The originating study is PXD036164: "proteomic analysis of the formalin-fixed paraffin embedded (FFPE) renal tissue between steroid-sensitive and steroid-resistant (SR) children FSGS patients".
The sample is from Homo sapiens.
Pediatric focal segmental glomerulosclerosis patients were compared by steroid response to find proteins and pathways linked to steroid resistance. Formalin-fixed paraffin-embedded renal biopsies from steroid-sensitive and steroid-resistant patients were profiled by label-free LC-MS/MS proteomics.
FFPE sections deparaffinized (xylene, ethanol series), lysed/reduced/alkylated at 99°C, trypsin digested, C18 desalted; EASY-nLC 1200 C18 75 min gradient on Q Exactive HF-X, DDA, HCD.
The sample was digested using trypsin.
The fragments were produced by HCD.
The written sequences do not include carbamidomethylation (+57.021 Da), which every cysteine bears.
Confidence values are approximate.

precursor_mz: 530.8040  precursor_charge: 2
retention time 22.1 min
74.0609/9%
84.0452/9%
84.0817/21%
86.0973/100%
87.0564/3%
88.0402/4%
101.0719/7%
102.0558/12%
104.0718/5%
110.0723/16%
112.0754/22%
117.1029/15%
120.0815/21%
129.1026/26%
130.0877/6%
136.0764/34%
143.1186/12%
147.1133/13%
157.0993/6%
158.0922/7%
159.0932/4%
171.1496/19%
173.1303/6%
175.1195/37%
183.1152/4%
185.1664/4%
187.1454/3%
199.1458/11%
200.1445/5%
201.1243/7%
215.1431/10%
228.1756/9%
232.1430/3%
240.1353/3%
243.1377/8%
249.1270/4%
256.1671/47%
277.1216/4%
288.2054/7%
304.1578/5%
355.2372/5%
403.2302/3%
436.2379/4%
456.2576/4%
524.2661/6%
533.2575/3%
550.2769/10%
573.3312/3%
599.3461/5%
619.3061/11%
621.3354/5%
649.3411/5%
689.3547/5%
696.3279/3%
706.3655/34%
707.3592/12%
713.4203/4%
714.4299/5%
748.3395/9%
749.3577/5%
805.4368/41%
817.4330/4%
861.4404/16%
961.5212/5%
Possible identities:
1. VK(+27.99)VGVNGFGR [60%]
2. (+27.99)-VKVGVNGFGR [30%]
The fragments leave the site open.
Organism: Homo sapiens
Fragment annotation, assuming the first: 87.0564 is Imm-N, 120.0815 is Imm-F, 158.0922 is y1-17, 175.1195 is y1, 228.1756 is a2, 232.1430 is y2, 256.1671 is b2, 355.2372 is b3, 436.2379 is y4, 533.2575 is y5-17, 550.2769 is y5, 649.3411 is y6, 706.3655 is y7, 805.4368 is y8, 961.5212 is y9